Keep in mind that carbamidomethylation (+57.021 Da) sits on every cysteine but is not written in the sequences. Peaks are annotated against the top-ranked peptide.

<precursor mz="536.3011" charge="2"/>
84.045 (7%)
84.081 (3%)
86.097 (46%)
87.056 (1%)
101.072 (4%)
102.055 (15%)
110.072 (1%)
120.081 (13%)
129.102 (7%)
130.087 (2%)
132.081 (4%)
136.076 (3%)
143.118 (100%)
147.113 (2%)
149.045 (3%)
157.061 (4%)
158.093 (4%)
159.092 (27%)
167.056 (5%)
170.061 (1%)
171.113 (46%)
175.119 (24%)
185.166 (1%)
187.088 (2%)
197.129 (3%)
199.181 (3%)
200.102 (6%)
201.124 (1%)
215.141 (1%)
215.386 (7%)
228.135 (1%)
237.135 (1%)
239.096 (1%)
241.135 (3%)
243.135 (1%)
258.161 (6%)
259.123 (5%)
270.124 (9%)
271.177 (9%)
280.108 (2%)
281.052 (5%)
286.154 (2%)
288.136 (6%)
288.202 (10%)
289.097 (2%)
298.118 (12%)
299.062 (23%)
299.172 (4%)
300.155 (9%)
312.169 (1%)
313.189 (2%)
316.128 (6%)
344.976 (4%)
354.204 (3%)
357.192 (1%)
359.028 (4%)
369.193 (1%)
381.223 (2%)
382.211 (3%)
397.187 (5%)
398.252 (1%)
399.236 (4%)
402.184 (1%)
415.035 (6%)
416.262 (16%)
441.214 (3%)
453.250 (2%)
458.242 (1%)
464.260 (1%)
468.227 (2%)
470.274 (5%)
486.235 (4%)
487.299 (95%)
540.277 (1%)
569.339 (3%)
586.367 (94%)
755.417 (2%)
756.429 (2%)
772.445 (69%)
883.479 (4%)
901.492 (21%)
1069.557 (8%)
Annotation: {"y1": 175.119, "y2": 288.202, "y3": 416.262, "y4": 487.299, "y5": 586.367, "y6": 772.445, "y7": 901.492, "b2": 171.113, "b3": 300.155, "b4": 486.235, "y1-17": 158.093, "y2-17": 271.177, "y3-18": 398.252, "y3-17": 399.236, "y4-17": 470.274, "y5-17": 569.339, "y6-17": 755.417, "y7-18": 883.479, "b4-18": 468.227, "a2": 143.118, "a4": 458.242, "internal AQ": 200.102, "internal LE-28": 215.141, "internal LE": 243.135, "internal WV-28": 258.161, "internal WV": 286.154, "internal EW-28": 288.136, "internal EW-18": 298.118, "internal VAQ": 299.172, "internal AQI": 313.189, "internal EW": 316.128, "internal WVA": 357.192, "E-18 immonium": 84.045, "L/I immonium": 86.097, "Q immonium": 101.072, "E immonium": 102.055, "W immonium": 159.092}
Best candidate: GLEWVAQIR
Conf.: confident, 99%
Modifications: none
Chemical formula: C49H78N14O13
Calculated mass: 1070.5873 Da
Intensity explained: 80%
Bonds covered: 7 of 8
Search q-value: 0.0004
Precursor neutral mass: 1070.588 Da
Residues whose order the peaks leave open: G1-L2

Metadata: This sample is of Mus musculus origin. Experimental condition: strain: C57BL/6; material: knee joint cartilage; health: osteoarthritis (anterior cruciate ligament transection). Protease: trypsin. Spectrometer: Q Exactive HF.